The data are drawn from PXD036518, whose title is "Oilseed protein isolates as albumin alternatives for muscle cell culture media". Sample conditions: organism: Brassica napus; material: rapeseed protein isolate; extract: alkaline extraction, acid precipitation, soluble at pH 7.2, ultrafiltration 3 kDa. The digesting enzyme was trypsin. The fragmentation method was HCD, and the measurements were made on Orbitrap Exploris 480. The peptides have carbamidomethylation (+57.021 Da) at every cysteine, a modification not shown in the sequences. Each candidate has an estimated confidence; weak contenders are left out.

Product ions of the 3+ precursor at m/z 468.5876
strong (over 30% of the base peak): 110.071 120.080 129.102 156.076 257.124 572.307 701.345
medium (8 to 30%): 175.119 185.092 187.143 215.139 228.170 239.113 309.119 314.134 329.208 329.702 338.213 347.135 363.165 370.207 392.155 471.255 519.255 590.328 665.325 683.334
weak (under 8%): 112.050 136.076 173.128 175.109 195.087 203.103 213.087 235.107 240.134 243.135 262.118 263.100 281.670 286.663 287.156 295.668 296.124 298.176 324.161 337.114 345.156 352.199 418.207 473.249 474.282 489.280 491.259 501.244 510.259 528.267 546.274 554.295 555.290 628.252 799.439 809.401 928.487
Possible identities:
  VKFNTIETTLTH (confidence 99%)
Modified residues: none
Elemental formula: C63H102N16O20
Share of listed intensity explained: 63%
Bond coverage: 9 of 11
Observed mass: 1402.741 Da
Termini: one end was not made by the enzyme
Stretches of unproven order: V1-K2, F3-N4
What each peak is:
- imm(H), 110.071
- imm(F), 120.080
- y1, 156.076
- internal TT-CO, 175.109
- internal TT-H2O, 185.092
- internal TI-CO, 187.143
- internal TT, 203.103
- internal TI, 215.139
- b2, 228.170
- y2-H2O, 239.113
- internal IE, 243.135
- y2, 257.124
- internal FN, 262.118
- b5-H2O²⁺, 286.663
- b5-NH3²⁺, 287.156
- b5²⁺, 295.668
- internal FNT-H2O, 345.156
- y3-H2O, 352.199
- internal FNT, 363.165
- y3, 370.207
- y4, 471.255
- b4, 489.280
- internal KFNT, 491.259
- y5-H2O, 554.295
- y5, 572.307
- b5, 590.328
- y6-H2O, 683.334
- y6, 701.345